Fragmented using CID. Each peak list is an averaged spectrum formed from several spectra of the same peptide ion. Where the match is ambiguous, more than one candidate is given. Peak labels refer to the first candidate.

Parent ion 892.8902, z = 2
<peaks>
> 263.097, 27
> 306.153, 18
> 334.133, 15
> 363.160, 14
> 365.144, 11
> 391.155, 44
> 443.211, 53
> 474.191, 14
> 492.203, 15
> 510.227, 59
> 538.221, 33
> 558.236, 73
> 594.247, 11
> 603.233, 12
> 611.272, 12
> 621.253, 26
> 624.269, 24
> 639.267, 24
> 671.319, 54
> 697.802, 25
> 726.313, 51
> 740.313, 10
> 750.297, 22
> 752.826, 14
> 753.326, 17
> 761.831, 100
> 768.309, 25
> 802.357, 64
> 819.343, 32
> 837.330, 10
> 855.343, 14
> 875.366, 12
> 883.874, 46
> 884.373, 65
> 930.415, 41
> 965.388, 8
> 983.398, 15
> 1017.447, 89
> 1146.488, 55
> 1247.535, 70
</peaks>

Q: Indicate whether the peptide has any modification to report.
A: No modification to report.

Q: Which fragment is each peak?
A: 306.153 -> y_2, 443.211 -> y_3, 558.236 -> y_4, 671.319 -> y_5, 802.357 -> y_6, 930.415 -> y_7, 1017.447 -> y_8, 1146.488 -> y_9, 1247.535 -> y_10, 624.269 -> y_10(2+), 697.802 -> y_11(2+), 726.313 -> y_12(2+), 761.831 -> y_13(2+), 819.343 -> y_14(2+), 263.097 -> b_2, 334.133 -> b_3, 391.155 -> b_4, 538.221 -> b_5, 639.267 -> b_6, 768.309 -> b_7, 855.343 -> b_8, 983.398 -> b_9, 752.826 -> y_13-H2O(2+), 621.253 -> b_6-H2O, 750.297 -> b_7-H2O, 837.330 -> b_8-H2O, 965.388 -> b_9-H2O, 363.160 -> a_4, 510.227 -> a_5, 611.272 -> a_6, 740.313 -> a_7, 883.874 -> precursor-H2O(2+), 753.326 -> y_13-H2O(2+) 13C, 884.373 -> precursor-H2O(2+) 13C

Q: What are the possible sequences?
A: {"FDAGFTESQMLDHMR": 0.99}